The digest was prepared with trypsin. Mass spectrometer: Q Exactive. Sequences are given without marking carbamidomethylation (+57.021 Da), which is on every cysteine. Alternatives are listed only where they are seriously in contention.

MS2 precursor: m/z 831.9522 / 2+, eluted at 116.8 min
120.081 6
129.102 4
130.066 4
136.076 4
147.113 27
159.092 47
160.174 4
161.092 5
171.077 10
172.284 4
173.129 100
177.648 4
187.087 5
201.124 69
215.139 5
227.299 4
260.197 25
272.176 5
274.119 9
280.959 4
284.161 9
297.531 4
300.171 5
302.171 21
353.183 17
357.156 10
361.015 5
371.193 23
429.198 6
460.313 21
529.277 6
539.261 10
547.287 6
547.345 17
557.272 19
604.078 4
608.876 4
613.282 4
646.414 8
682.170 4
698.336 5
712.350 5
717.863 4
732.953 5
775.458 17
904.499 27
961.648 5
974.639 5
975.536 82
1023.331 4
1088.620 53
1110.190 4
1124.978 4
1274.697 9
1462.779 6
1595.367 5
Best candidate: SITSWLAEEVSTVIK [99%]
Modifications: none; Calculated monoisotopic mass: 1661.8876 Da; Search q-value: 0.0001; Measured neutral mass: 1661.890 Da
Peak identities:
129.102,y1-H2O
147.113,y1
159.092,imm(W)
173.129,a2
201.124,b2
215.139,internal IT
260.197,y2
272.176,internal WL-CO
274.119,internal SW
284.161,b3-H2O
300.171,internal WL
302.171,b3
371.193,b4-H2O
429.198,internal AEEV
460.313,y4
547.345,y5
557.272,b5-H2O
646.414,y6
775.458,y7
904.499,y8
975.536,y9
1088.620,y10
1274.697,y11
1462.779,y13